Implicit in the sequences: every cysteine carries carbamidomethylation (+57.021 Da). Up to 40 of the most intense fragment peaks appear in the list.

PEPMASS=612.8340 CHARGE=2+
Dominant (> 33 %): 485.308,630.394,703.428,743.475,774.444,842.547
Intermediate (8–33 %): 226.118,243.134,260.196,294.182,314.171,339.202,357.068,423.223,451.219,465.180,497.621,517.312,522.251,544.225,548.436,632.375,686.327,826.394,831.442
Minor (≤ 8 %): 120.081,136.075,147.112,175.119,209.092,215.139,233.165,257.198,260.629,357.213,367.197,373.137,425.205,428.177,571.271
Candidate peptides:
1. [-17.0265]-QPIEAAFPQLK (secure, 99%)
Modifications: cyclisation to pyroglutamate on the N-terminus | Molecular formula: C58H89N13O16 | Theoretical neutral mass: 1223.6550 Da | Mass error: -1.3 ppm | Bond coverage: 7 of 10 | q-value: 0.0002 | Protein's organism: Chlamydomonas reinhardtii | Neutral mass: 1223.653 Da | Stretches of unproven order: Q1-P2, I3-E4, P8-Q9
Peak assignments: {"147.112": "y1", "260.196": "y2", "485.308": "y4", "632.375": "y5", "774.444": "y7", "209.092": "b2", "451.219": "b4", "522.251": "b5", "294.182": "a3", "423.223": "a4", "215.139": "internal-IE-CO", "226.118": "internal-PQ", "243.134": "internal-IE", "314.171": "internal-IEA", "339.202": "internal-PQL", "120.081": "Imm-F"}

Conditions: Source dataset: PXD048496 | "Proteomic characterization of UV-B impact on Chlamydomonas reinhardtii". The sample derives from Chlamydomonas reinhardtii. Conditions of this sample: material: cells, membrane-enriched pellet; treatment: UV-B; time: 16 h; medium: High Salt Medium. The enzyme used for digestion was trypsin. The peptides were measured on Q Exactive HF.